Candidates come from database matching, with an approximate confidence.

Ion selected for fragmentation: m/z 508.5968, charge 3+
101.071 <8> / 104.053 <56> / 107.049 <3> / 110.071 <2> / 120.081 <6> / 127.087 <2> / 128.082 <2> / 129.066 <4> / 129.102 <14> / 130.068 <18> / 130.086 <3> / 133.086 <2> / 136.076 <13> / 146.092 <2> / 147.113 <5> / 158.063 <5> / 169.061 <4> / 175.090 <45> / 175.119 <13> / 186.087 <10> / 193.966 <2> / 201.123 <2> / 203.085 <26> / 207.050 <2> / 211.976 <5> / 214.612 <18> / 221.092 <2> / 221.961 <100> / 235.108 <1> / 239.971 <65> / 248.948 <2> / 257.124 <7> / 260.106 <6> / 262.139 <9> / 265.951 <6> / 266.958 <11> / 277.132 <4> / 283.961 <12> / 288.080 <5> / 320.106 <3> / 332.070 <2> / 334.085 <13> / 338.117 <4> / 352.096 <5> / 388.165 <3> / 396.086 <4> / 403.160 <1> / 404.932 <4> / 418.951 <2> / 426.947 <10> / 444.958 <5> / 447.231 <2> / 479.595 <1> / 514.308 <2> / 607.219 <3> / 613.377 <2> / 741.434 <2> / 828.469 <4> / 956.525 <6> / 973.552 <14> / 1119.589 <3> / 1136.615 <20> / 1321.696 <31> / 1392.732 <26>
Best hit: MAGQYGASQVTVRR, probability 0.90
Modifications: none | Theoretical neutral mass: 1522.7674 Da | Mass error: +0.7 ppm | Bonds covered: 6 of 13 | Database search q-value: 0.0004 | Residues the ladder does not order: G6-R13
Fragment annotation: 104.053 [imm M] | 175.090 [a2] | 1321.696 [y12] | 1392.732 [y13] | 203.085 [b2] | 1136.615 [y10] | 973.552 [y9] | 136.076 [imm Y] | 175.119 [y1] | 186.087 [int GQ] | 101.071 [imm Q] | 257.124 [int AGQ] | 260.106 [b3] | 956.525 [y9-17] | 828.469 [y7-17] | 129.066 [int AG] | 388.165 [b4] | 1119.589 [y10-17] | 514.308 [y4-17] | 201.123 [int VT] | 613.377 [y5-17] | 221.092 [int YG] | 741.434 [y6-17]

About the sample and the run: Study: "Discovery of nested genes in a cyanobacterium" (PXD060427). This sample is of Synechocystis sp. PCC 6803 origin. The study combined ribosome profiling and deep proteomics to identify nested genes in the cyanobacterium Synechocystis sp. PCC 6803. FLAG-tagged proteins, including nested-gene products and their host-gene products, with sfGFP-FLAG as control, were expressed from a rhamnose-inducible plasmid and subjected to anti-FLAG co-immunoprecipitation in triplicate. Enzyme used for proteolysis: trypsin. Run on Q Exactive HF. Fragments with a clear isotope pattern were recalculated as singly charged ions.